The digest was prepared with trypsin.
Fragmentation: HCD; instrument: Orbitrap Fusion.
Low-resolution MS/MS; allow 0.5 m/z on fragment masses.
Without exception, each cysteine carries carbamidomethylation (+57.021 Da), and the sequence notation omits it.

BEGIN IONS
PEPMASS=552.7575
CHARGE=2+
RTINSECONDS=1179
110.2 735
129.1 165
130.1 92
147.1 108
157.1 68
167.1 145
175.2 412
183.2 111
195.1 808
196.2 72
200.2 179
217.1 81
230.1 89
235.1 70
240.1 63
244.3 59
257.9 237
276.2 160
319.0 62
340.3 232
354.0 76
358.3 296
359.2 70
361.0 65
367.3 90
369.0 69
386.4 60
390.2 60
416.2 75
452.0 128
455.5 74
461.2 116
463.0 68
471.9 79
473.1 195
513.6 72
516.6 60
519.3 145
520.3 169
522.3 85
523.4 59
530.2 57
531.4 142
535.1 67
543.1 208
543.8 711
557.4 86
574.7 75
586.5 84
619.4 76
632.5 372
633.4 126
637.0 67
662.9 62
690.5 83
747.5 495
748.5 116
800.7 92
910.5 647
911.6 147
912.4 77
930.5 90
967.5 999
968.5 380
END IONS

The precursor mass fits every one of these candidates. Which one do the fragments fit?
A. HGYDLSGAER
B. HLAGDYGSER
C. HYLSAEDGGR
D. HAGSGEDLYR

Selected: A, HGYDLSGAER. Matched b and y ions: 12 for A, 3 for B, 3 for C and 3 for D.

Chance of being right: 0.99
Matched peaks:
y9: 967.5
b2: 195.1
p-H2O²⁺: 543.8
y8: 910.5
y7: 747.5
y1: 175.2
y9 13C: 968.5
y6: 632.5
b3 or y3-NH3: 358.3
b3-H2O: 340.3
b4: 473.1
y8 13C: 911.6
y5: 519.3
a2: 167.1
y6 13C: 633.4
y7 13C: 748.5
b9: 930.5
y1-H2O: 157.1